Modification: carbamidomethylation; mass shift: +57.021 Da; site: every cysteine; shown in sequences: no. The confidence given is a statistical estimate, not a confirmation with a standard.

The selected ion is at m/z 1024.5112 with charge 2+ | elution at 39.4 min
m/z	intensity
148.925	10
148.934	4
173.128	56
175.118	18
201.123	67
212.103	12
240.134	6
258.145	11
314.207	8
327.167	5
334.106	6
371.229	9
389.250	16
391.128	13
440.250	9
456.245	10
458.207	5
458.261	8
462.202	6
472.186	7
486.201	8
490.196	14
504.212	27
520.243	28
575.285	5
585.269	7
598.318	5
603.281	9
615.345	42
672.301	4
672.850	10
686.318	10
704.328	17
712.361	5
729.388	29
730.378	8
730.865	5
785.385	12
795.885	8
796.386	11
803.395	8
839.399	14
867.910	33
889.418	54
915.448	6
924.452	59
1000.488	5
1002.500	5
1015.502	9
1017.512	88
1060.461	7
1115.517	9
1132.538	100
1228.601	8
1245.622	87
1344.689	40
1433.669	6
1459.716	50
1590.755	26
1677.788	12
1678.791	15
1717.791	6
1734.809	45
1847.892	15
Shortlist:
- TVIGSMDVIDKCNPETLR, 99%
Monoisotopic mass: 2047.0078 Da | Precursor error: +0.0 ppm | Matched intensity: 86% | Backbone bonds with an ion: 14 of 17 | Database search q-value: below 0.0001 | Residues the ladder does not order: T1-V2, P14-E15, T16-L17
Fragment annotation: a2 (173.128), y1 (175.118), b2 (201.123), NP internal (212.103), IGS-H2O internal (240.134), IGS internal (258.145), b3 (314.207), SMD internal (334.106), b4 (371.229), y3 (389.250), GSMD internal (391.128), b5-H2O (440.250), b5 (458.261), y5-NH3 (598.318), y5 (615.345), y11(2+) (672.850), b7-H2O (686.318), b7 (704.328), y6-NH3 (712.361), y6 (729.388), b8-H2O (785.385), y13(2+) (795.885), y13(2+) iso1 (796.386), b8 (803.395), y14(2+) (839.399), y15(2+) (867.910), y7 (889.418), y16-H2O(2+) (915.448), y16(2+) (924.452), y8-NH3 (1000.488), p-H2O(2+) (1015.502), y8 (1017.512), y9-NH3 (1115.517), y9 (1132.538), y10-NH3 (1228.601), y10 (1245.622), y11 (1344.689), b13 (1433.669), y12 (1459.716), y13 (1590.755), y14 (1677.788), y14 iso1 (1678.791), y15-NH3 (1717.791), y15 (1734.809), y16 (1847.892)

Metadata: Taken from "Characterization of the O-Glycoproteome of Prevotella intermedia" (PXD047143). The sample was obtained from Prevotella intermedia ATCC 25611 = DSM 20706. Sample details: strain: ATCC 25611. Peptides were generated by digestion with trypsin. Measurements were performed with Orbitrap Fusion Lumos as the instrument.